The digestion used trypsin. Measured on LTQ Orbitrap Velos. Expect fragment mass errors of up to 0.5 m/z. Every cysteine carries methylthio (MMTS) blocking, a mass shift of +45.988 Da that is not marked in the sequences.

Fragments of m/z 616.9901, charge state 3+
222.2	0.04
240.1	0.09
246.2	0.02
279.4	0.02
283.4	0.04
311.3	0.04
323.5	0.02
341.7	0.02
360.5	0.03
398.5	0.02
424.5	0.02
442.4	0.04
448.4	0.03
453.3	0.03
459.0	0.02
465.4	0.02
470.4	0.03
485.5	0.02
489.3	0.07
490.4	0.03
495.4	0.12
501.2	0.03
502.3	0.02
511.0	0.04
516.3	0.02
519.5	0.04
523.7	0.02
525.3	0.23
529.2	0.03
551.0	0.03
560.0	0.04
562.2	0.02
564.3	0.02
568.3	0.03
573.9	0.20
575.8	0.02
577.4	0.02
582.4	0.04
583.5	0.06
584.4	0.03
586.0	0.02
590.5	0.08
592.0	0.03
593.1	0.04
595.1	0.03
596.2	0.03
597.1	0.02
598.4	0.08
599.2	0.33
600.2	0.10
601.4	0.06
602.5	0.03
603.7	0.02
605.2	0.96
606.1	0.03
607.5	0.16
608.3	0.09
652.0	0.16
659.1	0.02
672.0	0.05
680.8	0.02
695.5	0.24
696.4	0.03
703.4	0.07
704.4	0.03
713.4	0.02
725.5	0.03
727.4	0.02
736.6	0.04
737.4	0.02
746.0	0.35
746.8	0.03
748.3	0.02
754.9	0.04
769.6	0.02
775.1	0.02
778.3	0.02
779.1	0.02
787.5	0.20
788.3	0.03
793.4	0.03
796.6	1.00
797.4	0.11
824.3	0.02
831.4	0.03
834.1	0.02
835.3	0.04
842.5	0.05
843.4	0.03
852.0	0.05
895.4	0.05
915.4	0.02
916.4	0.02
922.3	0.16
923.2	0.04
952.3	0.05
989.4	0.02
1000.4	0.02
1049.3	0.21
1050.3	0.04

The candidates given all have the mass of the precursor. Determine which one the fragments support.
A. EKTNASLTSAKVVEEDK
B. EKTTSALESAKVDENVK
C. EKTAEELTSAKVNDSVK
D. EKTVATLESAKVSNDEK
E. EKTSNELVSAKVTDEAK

B: EKTTSALESAKVDENVK. How many b and y ions match? 5 for A, 15 for B, 9 for C, 8 for D and 4 for E.

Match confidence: 99%
Fragment annotation: 246.2 y2, 489.3 y4, 831.4 y7, 989.4 y9, 495.4 y9²⁺, 652.0 y12²⁺, 695.5 y13²⁺, 746.0 y14²⁺, 796.6 y15²⁺, 573.9 b11²⁺, 607.5 y11-H2O²⁺, 787.5 y15-H2O²⁺, 240.1 b2-H2O, 713.4 b7-H2O, 490.4 y4+i